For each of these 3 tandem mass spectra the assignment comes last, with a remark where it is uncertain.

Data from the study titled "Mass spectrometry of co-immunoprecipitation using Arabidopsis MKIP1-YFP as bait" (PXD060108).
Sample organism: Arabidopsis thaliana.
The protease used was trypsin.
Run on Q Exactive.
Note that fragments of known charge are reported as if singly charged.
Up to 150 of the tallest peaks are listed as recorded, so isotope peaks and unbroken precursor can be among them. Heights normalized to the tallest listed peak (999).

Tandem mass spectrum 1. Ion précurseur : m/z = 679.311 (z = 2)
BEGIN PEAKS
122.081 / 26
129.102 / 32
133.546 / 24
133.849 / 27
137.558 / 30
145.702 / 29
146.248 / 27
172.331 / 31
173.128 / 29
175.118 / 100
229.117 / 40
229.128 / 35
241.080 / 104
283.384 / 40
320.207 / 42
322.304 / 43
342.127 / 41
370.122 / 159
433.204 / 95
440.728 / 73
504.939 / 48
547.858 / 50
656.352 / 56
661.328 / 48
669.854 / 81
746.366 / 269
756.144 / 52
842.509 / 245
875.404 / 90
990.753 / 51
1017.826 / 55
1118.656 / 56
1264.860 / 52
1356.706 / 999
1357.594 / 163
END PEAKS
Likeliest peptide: (-17.03)-QEELEAQAEEAK [0.90]
Explained peaks: 129.102 = y1-H2O, 241.080 = b2, 342.127 = a3, 370.122 = b3, 746.366 = y7, 875.404 = y8

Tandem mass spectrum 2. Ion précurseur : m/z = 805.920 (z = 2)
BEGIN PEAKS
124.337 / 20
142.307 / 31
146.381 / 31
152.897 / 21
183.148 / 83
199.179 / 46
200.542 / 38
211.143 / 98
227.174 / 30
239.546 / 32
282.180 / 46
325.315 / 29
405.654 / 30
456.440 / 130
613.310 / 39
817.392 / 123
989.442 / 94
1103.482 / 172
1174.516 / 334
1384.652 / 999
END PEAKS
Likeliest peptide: LLPLANGDFGFFSGR [0.90]
Explained peaks: 183.148 = LP-CO internal, 199.179 = a2, 211.143 = LP internal, 227.174 = b2, 282.180 = PLA internal, 613.310 = y5, 817.392 = y7, 989.442 = y9, 1103.482 = y10, 1174.516 = y11, 1384.652 = y13

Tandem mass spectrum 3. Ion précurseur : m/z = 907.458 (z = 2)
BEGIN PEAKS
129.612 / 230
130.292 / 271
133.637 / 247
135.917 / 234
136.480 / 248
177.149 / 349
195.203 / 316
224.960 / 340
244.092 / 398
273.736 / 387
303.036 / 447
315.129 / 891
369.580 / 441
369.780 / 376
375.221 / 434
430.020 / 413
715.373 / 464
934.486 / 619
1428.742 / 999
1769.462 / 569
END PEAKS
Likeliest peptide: NEAAPAIGDAAQFPSLGGK [0.60]
Explained peaks: 244.092 = b2, 315.129 = b3, 1428.742 = y15